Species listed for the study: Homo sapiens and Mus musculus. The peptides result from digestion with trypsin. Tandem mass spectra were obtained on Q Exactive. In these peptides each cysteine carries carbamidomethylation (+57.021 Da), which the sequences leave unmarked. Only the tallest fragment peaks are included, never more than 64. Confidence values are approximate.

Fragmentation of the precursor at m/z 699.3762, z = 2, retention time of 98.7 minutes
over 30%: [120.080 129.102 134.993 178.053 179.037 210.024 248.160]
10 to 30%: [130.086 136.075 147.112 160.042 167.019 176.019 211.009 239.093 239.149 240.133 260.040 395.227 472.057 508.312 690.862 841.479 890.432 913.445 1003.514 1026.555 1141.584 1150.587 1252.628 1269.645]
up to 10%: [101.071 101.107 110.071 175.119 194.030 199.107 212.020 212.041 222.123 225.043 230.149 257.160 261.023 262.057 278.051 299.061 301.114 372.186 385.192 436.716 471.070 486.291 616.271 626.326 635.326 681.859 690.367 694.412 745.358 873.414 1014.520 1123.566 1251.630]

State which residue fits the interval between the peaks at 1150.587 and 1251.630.
Here the gap is 101.043, a match for threonine (T) with its residue mass of 101.048.

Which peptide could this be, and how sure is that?
EFKEREAIFTK - 0.98

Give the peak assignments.
147.112: y1, 248.160: y2, 395.227: y3, 508.312: y4, 890.432: b7, 1003.514: b8, 1150.587: b9, 1251.630: b10, 626.326: b10²⁺, 129.102: y1-H2O, 130.086: y1-NH3, 230.149: y2-H2O, 873.414: b7-NH3, 436.716: b7-H2O²⁺, 690.862: p-NH3²⁺, 101.107: imm. K, 120.080: imm. F

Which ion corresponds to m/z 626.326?
m/z 626.326 is labelled b10²⁺, which refers to the first 10 residues (EFKEREAIFT), charge 2+.